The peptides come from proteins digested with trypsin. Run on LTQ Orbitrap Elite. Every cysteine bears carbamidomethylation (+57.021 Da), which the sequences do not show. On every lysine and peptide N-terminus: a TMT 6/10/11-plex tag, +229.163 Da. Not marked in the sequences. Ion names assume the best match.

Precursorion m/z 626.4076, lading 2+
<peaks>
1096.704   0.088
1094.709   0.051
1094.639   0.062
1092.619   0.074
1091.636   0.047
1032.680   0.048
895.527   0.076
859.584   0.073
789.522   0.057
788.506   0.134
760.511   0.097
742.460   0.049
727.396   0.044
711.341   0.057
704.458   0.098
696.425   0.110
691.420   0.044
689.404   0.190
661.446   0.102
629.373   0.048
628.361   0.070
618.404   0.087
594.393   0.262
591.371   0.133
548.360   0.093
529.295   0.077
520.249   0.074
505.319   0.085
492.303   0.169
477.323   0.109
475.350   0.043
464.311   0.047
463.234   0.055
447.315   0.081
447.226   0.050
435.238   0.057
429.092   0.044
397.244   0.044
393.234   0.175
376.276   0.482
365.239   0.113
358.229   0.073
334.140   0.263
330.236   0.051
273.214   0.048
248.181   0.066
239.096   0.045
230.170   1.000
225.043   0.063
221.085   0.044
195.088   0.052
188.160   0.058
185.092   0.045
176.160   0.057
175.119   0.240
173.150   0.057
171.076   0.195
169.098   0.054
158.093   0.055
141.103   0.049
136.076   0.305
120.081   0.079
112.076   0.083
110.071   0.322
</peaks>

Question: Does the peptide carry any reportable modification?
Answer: No modification to report.

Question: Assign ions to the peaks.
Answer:
376.276: y_1
447.315: y_2
548.360: y_3
661.446: y_4
760.511: y_5
859.584: y_6
393.234: b_1
492.303: b_2
591.371: b_3
704.458: b_4
365.239: a_1
464.311: a_2
136.076: Imm-Y
230.170: intact tag

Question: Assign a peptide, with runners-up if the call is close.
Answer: YVVLTAK 0.99